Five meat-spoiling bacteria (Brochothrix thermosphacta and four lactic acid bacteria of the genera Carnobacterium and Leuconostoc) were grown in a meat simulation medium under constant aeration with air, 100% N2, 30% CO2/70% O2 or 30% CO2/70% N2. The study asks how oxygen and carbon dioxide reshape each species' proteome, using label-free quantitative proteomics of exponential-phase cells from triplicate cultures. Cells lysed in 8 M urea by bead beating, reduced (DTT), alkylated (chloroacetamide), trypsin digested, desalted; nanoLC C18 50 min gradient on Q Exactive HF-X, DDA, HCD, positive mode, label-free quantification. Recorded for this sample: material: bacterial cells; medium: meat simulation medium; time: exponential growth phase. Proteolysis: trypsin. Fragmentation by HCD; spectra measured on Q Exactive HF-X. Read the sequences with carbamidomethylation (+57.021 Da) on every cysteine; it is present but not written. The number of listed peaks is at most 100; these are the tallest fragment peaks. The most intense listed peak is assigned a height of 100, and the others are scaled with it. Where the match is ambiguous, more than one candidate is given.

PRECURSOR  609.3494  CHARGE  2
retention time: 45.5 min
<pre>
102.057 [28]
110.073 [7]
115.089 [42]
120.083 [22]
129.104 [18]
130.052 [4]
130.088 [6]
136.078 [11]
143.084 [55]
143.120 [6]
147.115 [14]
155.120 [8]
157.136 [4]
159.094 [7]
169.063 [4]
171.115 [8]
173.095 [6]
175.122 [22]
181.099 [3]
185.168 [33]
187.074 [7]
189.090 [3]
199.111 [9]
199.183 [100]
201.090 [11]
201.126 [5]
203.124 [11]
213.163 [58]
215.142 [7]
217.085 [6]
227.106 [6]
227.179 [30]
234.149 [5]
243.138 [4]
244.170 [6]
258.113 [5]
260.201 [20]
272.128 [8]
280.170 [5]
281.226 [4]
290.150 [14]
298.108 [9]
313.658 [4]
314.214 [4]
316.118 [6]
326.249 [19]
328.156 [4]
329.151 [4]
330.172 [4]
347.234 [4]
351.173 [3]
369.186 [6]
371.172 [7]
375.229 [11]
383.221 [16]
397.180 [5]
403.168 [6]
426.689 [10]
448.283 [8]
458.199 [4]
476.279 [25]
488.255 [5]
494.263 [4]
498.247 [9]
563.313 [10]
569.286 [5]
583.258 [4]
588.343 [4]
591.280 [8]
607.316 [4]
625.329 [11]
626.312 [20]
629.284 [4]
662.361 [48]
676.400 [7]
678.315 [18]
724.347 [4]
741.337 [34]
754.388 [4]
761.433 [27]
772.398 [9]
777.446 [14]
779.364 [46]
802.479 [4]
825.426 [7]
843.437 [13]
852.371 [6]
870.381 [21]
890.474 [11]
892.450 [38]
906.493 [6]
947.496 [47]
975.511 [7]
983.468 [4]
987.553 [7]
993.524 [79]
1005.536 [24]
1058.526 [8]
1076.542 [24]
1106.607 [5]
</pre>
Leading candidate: VLILTSSVDDR
Confidence: very high, 99%
Elemental formula: C52H92N14O19; Calculated mass: 1216.6663 Da; Mass error: +14.7 ppm; From protein: Thymidine kinase (tdk, A0A1D2LST0); Species: Brochothrix thermosphacta; Measured neutral mass: 1216.684 Da; Order not shown by the fragments: V1-L2, S7-D9
Fragment annotation:
mz,ion
175.12,y1
290.15,y2
591.28,y5
678.32,y6
779.36,y7
892.45,y8
1005.54,y9
213.16,b2
326.25,b3
494.26,y9-H2O²⁺
185.17,a2
Probably co-isolated: AAEGEVWTDLK/2 at m/z 609.81, with b2 143.08, y1 147.12, y2 260.20, b3 272.13, b4 329.15, y3 375.23, y4 476.28, y5 662.36, y6 761.43, y7 890.47, y8 947.50, y9 1076.54